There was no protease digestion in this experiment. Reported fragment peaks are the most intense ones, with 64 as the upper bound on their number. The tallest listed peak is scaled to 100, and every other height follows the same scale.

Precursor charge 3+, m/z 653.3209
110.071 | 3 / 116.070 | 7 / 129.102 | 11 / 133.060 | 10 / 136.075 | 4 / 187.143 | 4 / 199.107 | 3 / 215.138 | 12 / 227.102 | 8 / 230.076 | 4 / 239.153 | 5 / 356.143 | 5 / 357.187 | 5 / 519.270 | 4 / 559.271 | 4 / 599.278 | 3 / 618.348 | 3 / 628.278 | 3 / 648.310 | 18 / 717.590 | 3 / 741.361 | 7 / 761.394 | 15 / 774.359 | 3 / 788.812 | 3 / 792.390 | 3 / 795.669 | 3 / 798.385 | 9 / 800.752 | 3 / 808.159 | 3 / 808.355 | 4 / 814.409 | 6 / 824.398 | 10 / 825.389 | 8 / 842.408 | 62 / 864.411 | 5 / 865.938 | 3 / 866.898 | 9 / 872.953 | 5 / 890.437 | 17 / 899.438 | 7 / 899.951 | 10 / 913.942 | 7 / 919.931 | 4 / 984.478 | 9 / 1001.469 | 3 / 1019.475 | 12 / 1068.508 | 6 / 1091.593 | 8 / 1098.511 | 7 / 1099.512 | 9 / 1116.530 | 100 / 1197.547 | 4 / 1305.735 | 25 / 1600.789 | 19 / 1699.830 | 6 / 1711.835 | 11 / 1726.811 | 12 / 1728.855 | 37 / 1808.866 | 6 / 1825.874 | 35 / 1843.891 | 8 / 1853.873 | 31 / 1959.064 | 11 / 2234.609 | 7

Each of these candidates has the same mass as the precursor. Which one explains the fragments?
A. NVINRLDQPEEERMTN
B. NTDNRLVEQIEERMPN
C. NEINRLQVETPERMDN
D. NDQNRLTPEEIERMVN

Pick D, NDQNRLTPEEIERMVN. Matched b and y ion counts: 3 for A, 5 for B, 3 for C and 20 for D.

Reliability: confident, 99%
Matched peaks: 1116.53 (y9), 842.41 (b7), 1728.86 (y14), 1825.87 (b15), 1600.79 (y13), 648.31 (y5), 890.44 (y7), 761.39 (y6), 1726.81 (b14), 1019.48 (y8), 215.14 (LT internal), 1711.84 (y14-NH3), 133.06 (y1), 824.40 (b7-H2O), 798.39 (b13++), 1099.51 (y9-NH3), 227.10 (PE internal), 1843.89 (y15), 825.39 (b7-NH3), 913.94 (y15-NH3++), 741.36 (b6), 1098.51 (y9-H2O), 814.41 (a7), 1808.87 (b15-NH3), 1068.51 (b9), 356.14 (PEE internal), 1197.55 (b10), 187.14 (LT-CO internal), 230.08 (b2), 519.27 (y4), 628.28 (b5), 792.39 (y13-NH3++), 199.11 (TP internal), 1001.47 (y8-H2O), 599.28 (b10++)